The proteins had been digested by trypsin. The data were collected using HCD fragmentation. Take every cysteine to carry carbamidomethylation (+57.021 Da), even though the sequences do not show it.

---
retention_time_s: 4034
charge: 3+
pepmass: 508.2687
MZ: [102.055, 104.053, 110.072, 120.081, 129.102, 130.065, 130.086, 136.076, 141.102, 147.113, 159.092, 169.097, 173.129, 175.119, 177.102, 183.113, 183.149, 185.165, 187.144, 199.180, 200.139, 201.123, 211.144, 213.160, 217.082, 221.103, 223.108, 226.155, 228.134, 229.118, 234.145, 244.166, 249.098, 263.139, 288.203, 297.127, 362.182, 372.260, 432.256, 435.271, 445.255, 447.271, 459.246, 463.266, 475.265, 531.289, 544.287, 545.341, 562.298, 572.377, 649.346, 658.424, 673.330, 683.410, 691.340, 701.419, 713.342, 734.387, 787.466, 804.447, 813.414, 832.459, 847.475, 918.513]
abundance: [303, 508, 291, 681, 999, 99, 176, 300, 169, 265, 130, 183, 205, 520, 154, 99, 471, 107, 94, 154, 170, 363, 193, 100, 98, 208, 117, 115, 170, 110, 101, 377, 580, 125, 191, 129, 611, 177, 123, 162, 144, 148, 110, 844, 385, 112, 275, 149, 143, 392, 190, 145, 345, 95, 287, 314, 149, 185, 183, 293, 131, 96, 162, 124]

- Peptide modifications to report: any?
  Yes, the peptide bears cyclisation to pyroglutamate on the N-terminus.

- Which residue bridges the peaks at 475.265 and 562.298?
  The gap is 87.033, which matches serine (S), residue mass 87.032.

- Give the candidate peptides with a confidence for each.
  (-17.03)-QHLLSEMESLKPK
P(correct): 0.99

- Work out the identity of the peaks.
  147.11 is y1, 244.17 is y2, 372.26 is y3, 572.38 is y5, 701.42 is y6, 832.46 is y7, 249.10 is b2, 362.18 is b3, 475.27 is b4, 562.30 is b5, 691.34 is b6, 129.10 is y1-H2O, 130.09 is y1-NH3, 226.16 is y2-H2O, 683.41 is y6-H2O, 544.29 is b5-H2O, 673.33 is b6-H2O, 221.10 is a2, 447.27 is a4, 102.06 is imm(E), 104.05 is imm(M), 110.07 is imm(H)

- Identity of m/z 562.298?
  The peak at m/z 562.298 belongs to b5, i.e. the first 5 residues (QHLLS), charge 1+.